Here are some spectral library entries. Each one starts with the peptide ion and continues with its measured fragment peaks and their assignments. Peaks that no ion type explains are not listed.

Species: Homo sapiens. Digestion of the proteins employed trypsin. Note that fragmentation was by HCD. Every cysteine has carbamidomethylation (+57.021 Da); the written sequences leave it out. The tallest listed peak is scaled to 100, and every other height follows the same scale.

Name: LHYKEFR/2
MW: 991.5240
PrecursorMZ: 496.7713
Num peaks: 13
110.072 27 imm. H
120.082 3 imm. F
136.077 8 imm. Y
175.120 14 y1
223.158 14 a2
251.152 59 b2
322.189 23 y2
414.217 13 b3
440.229 57 y6++
451.233 7 y3
488.263 4 precursor-NH3++
579.330 27 y4
742.394 100 y5
Assignment confidence: secure, 99%